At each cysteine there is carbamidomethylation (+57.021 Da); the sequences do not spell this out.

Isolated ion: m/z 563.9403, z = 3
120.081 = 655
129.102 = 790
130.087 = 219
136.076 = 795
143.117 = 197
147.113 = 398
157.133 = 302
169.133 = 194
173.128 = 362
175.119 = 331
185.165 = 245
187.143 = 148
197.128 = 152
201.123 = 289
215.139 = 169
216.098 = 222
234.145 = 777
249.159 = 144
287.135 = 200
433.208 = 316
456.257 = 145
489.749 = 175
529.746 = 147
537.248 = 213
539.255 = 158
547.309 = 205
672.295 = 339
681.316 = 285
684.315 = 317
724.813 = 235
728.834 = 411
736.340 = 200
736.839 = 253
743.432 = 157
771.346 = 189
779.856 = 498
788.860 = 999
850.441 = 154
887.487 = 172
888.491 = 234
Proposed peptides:
- ISQAVDAGIIFSTDSK with a potassium ion in place of a proton (+37.956 Da); the site is not settled [40%]
Neutral mass: 1688.799 Da
Fragment annotation:
120.081 = 655 (imm. F)
129.102 = 790 (y1-H2O)
130.087 = 219 (y1-NH3)
136.076 = 795 (?)
143.117 = 197 (?)
147.113 = 398 (y1)
157.133 = 302 (?)
169.133 = 194 (?)
173.128 = 362 (a2)
175.119 = 331 (?)
185.165 = 245 (?)
187.143 = 148 (?)
197.128 = 152 (?)
201.123 = 289 (b2)
215.139 = 169 (?)
216.098 = 222 (int. SQ)
234.145 = 777 (y2)
249.159 = 144 (?)
287.135 = 200 (int. SQA)
433.208 = 316 (?)
456.257 = 145 (?)
489.749 = 175 (?)
529.746 = 147 (?)
537.248 = 213 (y5)
539.255 = 158 (?)
547.309 = 205 (?)
672.295 = 339 (?)
681.316 = 285 (y13(2+))
684.315 = 317 (y6)
724.813 = 235 (?)
728.834 = 411 (?)
736.340 = 200 (y14-H2O(2+))
736.839 = 253 (y14-NH3(2+))
743.432 = 157 (?)
771.346 = 189 (?)
779.856 = 498 (y15-H2O(2+))
788.860 = 999 (y15(2+))
850.441 = 154 (?)
887.487 = 172 (?)
888.491 = 234 (?)

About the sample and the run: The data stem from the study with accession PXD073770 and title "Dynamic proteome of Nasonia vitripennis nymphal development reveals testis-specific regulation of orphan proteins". This one is from Nasonia vitripennis. enzyme=trypsin. MS instrument: Q Exactive HF.